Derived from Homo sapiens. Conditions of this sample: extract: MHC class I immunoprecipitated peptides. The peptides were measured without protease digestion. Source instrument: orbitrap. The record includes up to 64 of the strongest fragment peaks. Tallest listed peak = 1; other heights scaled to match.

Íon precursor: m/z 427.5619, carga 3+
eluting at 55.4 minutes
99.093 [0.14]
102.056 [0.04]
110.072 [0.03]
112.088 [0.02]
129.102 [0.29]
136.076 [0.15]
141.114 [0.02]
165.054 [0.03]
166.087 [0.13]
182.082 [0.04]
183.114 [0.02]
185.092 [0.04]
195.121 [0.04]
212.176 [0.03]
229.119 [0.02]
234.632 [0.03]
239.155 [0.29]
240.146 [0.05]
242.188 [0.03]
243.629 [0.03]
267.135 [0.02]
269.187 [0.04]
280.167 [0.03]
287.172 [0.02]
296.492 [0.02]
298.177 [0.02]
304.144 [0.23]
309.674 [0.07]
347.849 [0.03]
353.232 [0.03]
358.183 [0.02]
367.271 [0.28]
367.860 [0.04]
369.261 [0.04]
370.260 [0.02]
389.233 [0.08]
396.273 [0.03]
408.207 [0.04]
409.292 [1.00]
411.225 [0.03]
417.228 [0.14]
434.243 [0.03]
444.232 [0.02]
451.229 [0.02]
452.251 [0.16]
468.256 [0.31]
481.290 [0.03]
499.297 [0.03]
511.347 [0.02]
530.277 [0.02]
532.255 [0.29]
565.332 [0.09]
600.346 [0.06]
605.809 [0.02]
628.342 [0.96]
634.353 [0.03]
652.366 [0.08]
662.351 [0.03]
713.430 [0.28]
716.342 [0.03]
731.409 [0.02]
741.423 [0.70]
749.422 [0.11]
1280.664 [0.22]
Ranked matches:
#1 RM(+15.99)LDPSIKGTF - 99%
Molecular formula: C56H93N15O17S | Calculated monoisotopic mass: 1279.6595 Da | Precursor error: +3.4 ppm | Matched intensity: 30% | Cleavages seen: 8 of 10 | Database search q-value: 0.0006 | Source protein: Methionine adenosyltransferase 2 subunit beta (MAT2B, Q9NZL9) | Location: 238-248 | Neutral mass: 1279.664 Da
Labelled peaks:
* 468.256 = b4-CH4SO
* 532.255 = b4
* 304.144 = b2
* 1280.664 = prec
* 452.251 = y4
* 417.228 = b3
* 166.087 = y1
* 749.422 = y7
* 565.332 = y5
* 652.366 = y6
* 389.233 = a3
* 240.146 = b2-CH4SO
* 634.353 = y6-H2O
* 434.243 = y4-H2O
* 716.342 = b6
* 280.167 = internal-PSI-H2O
* 353.232 = b3-CH4SO
* 298.177 = internal-PSI
* 731.409 = y7-H2O
* 112.088 = immonium R-NH3
* 267.135 = y2
* 287.172 = internal-KGT